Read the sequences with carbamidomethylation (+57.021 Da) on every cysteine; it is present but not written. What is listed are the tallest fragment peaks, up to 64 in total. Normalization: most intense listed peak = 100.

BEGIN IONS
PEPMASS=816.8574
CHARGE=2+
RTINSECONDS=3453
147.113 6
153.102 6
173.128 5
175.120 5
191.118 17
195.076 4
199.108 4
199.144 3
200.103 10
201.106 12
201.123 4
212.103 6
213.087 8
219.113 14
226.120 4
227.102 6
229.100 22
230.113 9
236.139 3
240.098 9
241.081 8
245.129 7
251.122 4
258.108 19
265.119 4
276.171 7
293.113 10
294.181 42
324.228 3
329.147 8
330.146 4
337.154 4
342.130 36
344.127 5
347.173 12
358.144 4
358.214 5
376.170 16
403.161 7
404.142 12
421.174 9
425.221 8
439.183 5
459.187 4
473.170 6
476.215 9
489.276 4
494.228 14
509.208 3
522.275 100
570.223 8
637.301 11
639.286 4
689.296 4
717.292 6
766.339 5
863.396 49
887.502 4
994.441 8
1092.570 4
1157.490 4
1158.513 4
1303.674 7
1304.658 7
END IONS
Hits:
1. FAQEYMPEDPMFK, probability 99%
Modifications: none; Molecular formula: C75H105N15O22S2; Theoretical neutral mass: 1631.7000 Da; Mass error: +0.1 ppm
Interpreted peaks: 147.11 [y1] | 294.18 [y2] | 425.22 [y3] | 522.28 [y4] | 637.30 [y5] | 766.34 [y6] | 863.40 [y7] | 994.44 [y8] | 1157.49 [y9] | 219.11 [b2] | 347.17 [b3] | 476.22 [b4] | 639.29 [b5] | 276.17 [y2-H2O] | 201.11 [b2-H2O] | 330.15 [b3-NH3] | 459.19 [b4-NH3] | 191.12 [a2] | 199.11 [int. PE-CO] | 200.10 [int. AQ] | 213.09 [int. DP] | 227.10 [int. PE] | 229.10 [int. MP] | 230.11 [int. QE-CO] | 240.10 [int. QE-H2O] | 258.11 [int. QE] | 265.12 [int. EY-CO] | 293.11 [int. EY] | 329.15 [int. AQE] | 342.13 [int. PED] | 344.13 [int. DPM] | 358.14 [int. MPE] | 376.17 [int. PMF] | 403.16 [int. QEY-H2O] | 421.17 [int. QEY] | 439.18 [int. PEDP] | 473.17 [int. MPED] | 570.22 [int. PEDPM] | 717.29 [int. PEDPMF]

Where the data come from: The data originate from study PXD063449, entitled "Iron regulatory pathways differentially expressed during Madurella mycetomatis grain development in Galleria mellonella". This one is from Madurella mycetomatis. The sample was digested using trypsin. Recorded with HCD fragmentation (instrument: Q Exactive).